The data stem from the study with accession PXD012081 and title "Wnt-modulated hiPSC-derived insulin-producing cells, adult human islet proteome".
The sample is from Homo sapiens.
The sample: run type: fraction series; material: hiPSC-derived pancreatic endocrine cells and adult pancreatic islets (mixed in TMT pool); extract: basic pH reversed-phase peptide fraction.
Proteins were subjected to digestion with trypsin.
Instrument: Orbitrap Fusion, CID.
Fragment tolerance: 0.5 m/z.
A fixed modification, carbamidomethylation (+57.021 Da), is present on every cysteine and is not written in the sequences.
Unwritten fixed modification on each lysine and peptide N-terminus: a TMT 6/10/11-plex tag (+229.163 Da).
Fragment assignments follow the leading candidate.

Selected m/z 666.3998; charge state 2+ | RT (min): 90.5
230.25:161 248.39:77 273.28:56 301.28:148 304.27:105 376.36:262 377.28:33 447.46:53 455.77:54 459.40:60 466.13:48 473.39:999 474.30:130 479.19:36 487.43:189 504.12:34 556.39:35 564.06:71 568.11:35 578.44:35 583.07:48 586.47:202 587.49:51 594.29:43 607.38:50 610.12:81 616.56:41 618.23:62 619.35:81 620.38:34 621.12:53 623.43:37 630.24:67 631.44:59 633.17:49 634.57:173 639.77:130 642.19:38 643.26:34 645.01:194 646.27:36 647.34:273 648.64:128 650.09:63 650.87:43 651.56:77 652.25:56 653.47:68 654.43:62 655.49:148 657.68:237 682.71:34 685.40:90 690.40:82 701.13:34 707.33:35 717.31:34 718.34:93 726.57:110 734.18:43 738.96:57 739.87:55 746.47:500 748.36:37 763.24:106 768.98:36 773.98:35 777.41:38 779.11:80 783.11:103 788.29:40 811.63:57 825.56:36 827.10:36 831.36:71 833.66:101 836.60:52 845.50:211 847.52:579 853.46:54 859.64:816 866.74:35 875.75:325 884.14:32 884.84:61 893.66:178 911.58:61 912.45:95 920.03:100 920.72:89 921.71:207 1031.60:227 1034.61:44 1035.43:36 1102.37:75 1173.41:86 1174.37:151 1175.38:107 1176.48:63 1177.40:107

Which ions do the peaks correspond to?
273.28 [a(1)]; 301.28 [b(1)]; 376.36 [y(1)]; 377.28 [y(1) 13C]; 459.40 [a(2)]; 473.39 [y(2)]; 474.30 [y(2) 13C]; 487.43 [b(2)]; 586.47 [y(3)]; 587.49 [y(3) 13C]; 619.35 [a(3)]; 647.34 [b(3)]; 657.68 [prec-H2O 2+]; 685.40 [y(4)]; 746.47 [b(4)]; 845.50 [y(5)]; 859.64 [b(5)]; 1031.60 [y(6)]

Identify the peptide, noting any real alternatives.
AWCVIPK
Reliability: 0.99
Competing matches: none in contention

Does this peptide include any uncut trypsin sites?
No, none.